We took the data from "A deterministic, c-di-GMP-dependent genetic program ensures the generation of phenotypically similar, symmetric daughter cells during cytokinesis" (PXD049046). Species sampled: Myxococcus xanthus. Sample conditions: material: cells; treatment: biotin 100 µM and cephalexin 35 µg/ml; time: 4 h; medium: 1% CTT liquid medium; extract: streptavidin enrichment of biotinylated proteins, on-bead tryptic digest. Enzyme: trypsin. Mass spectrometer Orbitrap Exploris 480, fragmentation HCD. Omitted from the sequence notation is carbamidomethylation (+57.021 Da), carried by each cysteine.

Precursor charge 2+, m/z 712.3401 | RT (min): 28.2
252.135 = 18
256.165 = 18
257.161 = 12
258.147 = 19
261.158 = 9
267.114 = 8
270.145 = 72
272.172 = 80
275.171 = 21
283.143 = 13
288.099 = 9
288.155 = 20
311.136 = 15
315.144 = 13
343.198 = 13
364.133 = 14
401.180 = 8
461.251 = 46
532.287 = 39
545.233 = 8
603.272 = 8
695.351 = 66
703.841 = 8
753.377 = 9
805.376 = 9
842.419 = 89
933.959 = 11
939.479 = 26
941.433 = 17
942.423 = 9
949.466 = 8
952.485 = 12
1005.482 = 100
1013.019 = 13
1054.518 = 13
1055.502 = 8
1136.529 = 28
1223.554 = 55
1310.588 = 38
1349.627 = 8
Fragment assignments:
| m/z | ion |
|---|---|
| 275.171 | y2+ |
| 461.251 | y3+ |
| 532.287 | y4+ |
| 695.351 | y5+ |
| 842.419 | y6+ |
| 1005.482 | y7+ |
| 1136.529 | y8+ |
| 1223.554 | y9+ |
| 1310.588 | y10+ |
| 288.155 | b3+ |
| 257.161 | y2-H2O+ |
| 258.147 | y2-NH3+ |
| 603.272 | y9-H2O++ |
| 270.145 | b3-H2O+ |
| 283.143 | int. YF-CO |
| 311.136 | int. YF |
| 315.144 | int. WQ |
Peptide: LSSMYFYAWQK
Certainty: 0.99
Next best: none
Chemical formula: C69H94N14O17S
Calculated mass: 1422.6642 Da
Precursor error: +1.0 ppm
Intensity explained: 66%
Observed mass: 1422.666 Da
Stretches of unproven order: Q10-K11